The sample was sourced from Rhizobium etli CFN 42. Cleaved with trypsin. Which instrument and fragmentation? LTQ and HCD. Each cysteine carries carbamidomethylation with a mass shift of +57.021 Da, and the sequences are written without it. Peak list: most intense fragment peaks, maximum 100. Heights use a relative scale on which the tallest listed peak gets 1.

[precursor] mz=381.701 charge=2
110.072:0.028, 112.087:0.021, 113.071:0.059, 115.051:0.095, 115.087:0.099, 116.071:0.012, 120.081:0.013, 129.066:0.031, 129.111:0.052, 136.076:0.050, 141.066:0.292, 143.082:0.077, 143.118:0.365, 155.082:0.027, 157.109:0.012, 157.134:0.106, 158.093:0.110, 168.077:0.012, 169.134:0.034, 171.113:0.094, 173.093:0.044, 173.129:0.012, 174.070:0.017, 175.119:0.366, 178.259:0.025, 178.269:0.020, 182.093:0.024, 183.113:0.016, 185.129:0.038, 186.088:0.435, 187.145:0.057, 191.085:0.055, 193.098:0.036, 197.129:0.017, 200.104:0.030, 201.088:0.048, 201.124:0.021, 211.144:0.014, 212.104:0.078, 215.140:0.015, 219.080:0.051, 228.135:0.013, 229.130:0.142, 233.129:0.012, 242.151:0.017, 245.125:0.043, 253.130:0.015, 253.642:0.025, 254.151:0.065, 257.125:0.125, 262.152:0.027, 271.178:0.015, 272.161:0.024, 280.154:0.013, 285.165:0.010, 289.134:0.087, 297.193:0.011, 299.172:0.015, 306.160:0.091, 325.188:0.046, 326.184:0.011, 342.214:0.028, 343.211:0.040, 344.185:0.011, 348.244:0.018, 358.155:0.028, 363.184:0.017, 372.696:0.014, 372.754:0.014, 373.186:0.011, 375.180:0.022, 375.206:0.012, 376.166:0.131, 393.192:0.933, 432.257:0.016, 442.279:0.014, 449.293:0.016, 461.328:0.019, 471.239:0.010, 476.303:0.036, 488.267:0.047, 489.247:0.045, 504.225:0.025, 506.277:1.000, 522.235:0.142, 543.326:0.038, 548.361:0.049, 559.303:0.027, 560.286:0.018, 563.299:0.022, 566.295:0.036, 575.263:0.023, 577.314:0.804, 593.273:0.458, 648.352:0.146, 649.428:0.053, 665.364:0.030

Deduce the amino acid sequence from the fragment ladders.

With a charge of 2+, the precursor at m/z 381.701 amounts to 761.387 Da as a neutral molecule.

y ladder, starting at 19.018 for water plus a proton, read from the C-terminus:
y1 175.119: +156.101 = R
y2 306.160: +131.041 = M
y3 393.192: +87.032 = S
y4 506.277: +113.085 = L/I
y5 577.314: +71.037 = A
y6 648.352: +71.038 = A
Gap from the last y ion to MH+: 114.04 = maybe N, or G + G

For the b series, read from the N-terminus and start from a proton (1.007):
b 115.051: +114.044 = maybe N, or G + G
b 186.088: +71.037 = A
b 257.125: +71.037 = A

Reading, N- to C-terminus: [114.044 Da]AALSMR (unresolved stretches are given as masses). Leu and Ile weigh the same, so both are written L.

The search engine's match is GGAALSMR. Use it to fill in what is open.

114.044 = GG (calculated 114.043)
Whole peptide: calculated 761.385 Da, measured 761.387.

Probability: 0.99
Matched peaks:
* 112.09 = immonium R-NH3
* 115.05 = b2
* 115.09 = internal-AA-CO
* 129.07 = internal-GA
* 143.08 = internal-AA
* 157.11 = y1-H2O
* 157.13 = internal-AL-CO
* 158.09 = a3
* 168.08 = b3-H2O
* 173.13 = internal-LS-CO
* 175.12 = y1
* 183.11 = internal-LS-H2O
* 185.13 = internal-AL
* 186.09 = b3
* 191.09 = internal-SM-CO
* 200.10 = internal-GAA
* 201.12 = internal-LS
* 219.08 = internal-SM
* 229.13 = a4
* 253.64 = y4++
* 254.15 = internal-ALS-H2O
* 257.13 = b4
* 272.16 = internal-ALS
* 280.15 = y5-H2O++
* 289.13 = y2-NH3
* 306.16 = y2
* 344.19 = y7-H2O++
* 372.70 = prec-H2O++
* 373.19 = prec-NH3++
* 375.18 = y3-H2O
* 376.17 = y3-NH3
* 393.19 = y3
* 488.27 = y4-H2O
* 489.25 = y4-NH3
* 506.28 = y4
* 559.30 = y5-H2O
* 560.29 = y5-NH3
* 577.31 = y5
* 648.35 = y6